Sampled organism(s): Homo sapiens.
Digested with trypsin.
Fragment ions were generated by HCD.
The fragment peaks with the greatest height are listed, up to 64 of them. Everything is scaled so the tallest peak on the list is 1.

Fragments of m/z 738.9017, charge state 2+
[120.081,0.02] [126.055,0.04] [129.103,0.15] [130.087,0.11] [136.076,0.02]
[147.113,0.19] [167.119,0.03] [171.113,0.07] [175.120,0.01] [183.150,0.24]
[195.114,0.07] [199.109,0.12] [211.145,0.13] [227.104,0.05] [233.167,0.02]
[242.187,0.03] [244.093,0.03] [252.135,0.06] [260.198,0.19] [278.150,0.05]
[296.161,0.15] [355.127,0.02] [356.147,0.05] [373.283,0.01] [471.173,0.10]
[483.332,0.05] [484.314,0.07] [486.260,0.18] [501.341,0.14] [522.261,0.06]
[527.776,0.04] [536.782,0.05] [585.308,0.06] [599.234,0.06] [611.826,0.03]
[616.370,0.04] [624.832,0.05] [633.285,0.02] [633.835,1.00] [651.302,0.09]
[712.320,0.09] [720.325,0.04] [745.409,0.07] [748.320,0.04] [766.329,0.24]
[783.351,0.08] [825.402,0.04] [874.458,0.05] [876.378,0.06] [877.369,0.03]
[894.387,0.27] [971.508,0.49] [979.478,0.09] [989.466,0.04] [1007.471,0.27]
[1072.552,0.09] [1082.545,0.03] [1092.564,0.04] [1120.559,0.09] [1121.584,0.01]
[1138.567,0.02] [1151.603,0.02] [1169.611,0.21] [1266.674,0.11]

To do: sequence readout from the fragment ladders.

Precursor m/z 738.9017, charge 2+, neutral mass 1475.789 Da.

y ions, from the C-terminus, starting at water plus a proton (19.018):
y1 147.113: +128.095 = K
y2 260.198: +113.085 = L/I
y3 373.283: +113.085 = L/I
y4 501.341: +128.058 = Q
y5 616.370: +115.029 = D
y6 745.409: +129.039 = E
y7 874.458: +129.049 = E
y8 971.508: +97.050 = P
y9 1072.552: +101.044 = T
y10 1169.611: +97.059 = P
y11 1266.674: +97.063 = P
Mass difference, last y ion to MH+: 210.12 = a gap that fits L/I + P (order open)

These steps get as far as [210.12 Da]PPTPEEDQLLK, leaving the gaps open. Mass does not tell L from I, so L stands for either.

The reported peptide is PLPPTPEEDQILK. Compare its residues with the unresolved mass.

210.12: PL, 210.137 by calculation
The whole peptide comes to 1475.787 Da, against 1475.789 measured.

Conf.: 0.99
Assigned peaks: y1-H2O (129.10) | y1-NH3 (130.09) | y1 (147.11) | internal-PP-CO (167.12) | internal-PT-CO (171.11) | a2 (183.15) | internal-PP (195.11) | internal-PT (199.11) | b2 (211.15) | internal-PE (227.10) | y2-H2O (242.19) | internal-DQ (244.09) | y2 (260.20) | internal-PPT-H2O (278.15) | internal-PPT (296.16) | internal-PEE (356.15) | y3 (373.28) | internal-PEED (471.17) | y4-H2O (483.33) | y4-NH3 (484.31) | y8(2+) (486.26) | y4 (501.34) | internal-PPTPE (522.26) | y9-H2O(2+) (527.78) | y9(2+) (536.78) | y10(2+) (585.31) | internal-PEEDQ (599.23) | y5 (616.37) | y11-H2O(2+) (624.83) | y11(2+) (633.84) | internal-PPTPEE (651.30) | internal-PEEDQI (712.32) | y6 (745.41) | y7 (874.46) | y8 (971.51) | y9 (1072.55) | y10-H2O (1151.60) | y10 (1169.61) | y11 (1266.67)